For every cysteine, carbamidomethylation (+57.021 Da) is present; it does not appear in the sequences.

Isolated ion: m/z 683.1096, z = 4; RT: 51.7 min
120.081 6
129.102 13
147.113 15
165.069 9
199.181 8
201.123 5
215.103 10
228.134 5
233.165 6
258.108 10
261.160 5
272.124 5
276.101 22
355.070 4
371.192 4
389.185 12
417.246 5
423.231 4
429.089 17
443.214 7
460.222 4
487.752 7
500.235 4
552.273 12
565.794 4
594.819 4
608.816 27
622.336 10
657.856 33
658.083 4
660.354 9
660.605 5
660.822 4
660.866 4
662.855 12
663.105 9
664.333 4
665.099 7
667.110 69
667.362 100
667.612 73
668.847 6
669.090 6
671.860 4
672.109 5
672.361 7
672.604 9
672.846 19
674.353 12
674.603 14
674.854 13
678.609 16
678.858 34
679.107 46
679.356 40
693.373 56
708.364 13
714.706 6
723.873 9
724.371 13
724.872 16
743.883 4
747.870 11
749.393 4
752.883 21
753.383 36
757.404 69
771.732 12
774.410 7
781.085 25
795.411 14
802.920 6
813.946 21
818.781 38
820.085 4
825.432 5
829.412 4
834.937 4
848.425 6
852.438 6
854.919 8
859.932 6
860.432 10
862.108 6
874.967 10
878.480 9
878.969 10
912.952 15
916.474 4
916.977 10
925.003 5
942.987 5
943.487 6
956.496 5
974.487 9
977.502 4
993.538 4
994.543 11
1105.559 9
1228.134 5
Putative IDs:
- M(+15.99)QLAKKEEELQAALARVEEEAAQK: 0.99
Mods: oxidation on M1; Formula: C115H197N33O41S; Calculated monoisotopic mass: 2728.4065 Da; Precursor mass error: +1.0 ppm; Backbone bonds with an ion: 16 of 23; Source protein: Myosin-9 (MYH9, P35579); Precursor neutral mass: 2728.409 Da; Residues whose order the peaks leave open: M1-Q2, K6-E7, A15-E20
Explained peaks: 129.102 y1-18; 147.113 y1; 272.124 EAA internal; 276.101 b2; 371.192 ELQ internal; 389.185 b3; 417.246 y4; 423.231 b7(2+); 460.222 b4; 487.752 b8(2+); 500.235 EELQ internal; 552.273 b9(2+); 565.794 y10(2+); 608.816 b10(2+); 622.336 y11(2+); 657.856 y12(2+); 664.333 b11-17(2+); 667.110 parent-64(4+); 667.362 parent-64(4+) isotope; 667.612 parent-64(4+) 2nd isotope; 672.846 b11(2+); 678.609 parent-18(4+); 678.858 parent-17(4+); 679.107 parent-17(4+) isotope; 679.356 parent-17(4+) 2nd isotope; 693.373 y13(2+); 708.364 b12(2+); 714.706 y19(3+); 743.883 b13(2+); 757.404 y14(2+); 771.732 b20(3+); 781.085 y21(3+); 795.411 b21(3+); 813.946 y15(2+); 818.781 y22(3+); 942.987 y17(2+); 943.487 y17(2+) isotope; 956.496 b8-18; 1228.134 b22(2+)

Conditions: The sample comes from Homo sapiens. Recorded for this sample: clinical group: histologically normal; time: fetal; material: testis; extract: SDS-PAGE gel protein fractionation; method: gel fractionation, LTQ Orbitrap Velos; fraction: 02. Protein cleavage by trypsin. How were the ions fragmented? By HCD.